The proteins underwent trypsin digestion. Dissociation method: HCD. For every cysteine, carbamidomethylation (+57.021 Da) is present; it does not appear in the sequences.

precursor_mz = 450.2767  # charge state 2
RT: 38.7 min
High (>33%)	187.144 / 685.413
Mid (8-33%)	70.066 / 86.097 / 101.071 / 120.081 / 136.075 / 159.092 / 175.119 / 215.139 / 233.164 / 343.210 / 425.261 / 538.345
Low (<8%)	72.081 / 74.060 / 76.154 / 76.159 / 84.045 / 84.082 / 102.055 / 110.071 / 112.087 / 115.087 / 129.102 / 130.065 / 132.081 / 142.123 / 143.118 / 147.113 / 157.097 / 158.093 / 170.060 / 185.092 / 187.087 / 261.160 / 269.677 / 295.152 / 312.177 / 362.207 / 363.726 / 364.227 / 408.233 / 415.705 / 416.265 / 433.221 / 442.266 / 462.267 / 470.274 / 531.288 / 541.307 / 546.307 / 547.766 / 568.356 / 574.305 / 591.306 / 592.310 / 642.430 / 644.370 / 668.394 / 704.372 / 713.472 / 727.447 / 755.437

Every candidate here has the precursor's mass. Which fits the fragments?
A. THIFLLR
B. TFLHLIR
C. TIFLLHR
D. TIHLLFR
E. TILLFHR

Final answer: C, TIFLLHR. Match counts for b and y ions: 1 for A, 4 for B, 9 for C, 4 for D and 5 for E.

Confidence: 99%
Identified fragments:
187.144	a2
685.413	y5
86.097	immonium L/I
215.139	b2
120.081	immonium F
175.119	y1
425.261	y3
538.345	y4
343.210	y5(2+)
312.177	y2
362.207	b3
261.160	y4-NH3(2+)
74.060	a1
110.071	immonium H
295.152	y2-NH3
408.233	y3-NH3
269.677	y4(2+)
158.093	y1-NH3
112.087	immonium R-NH3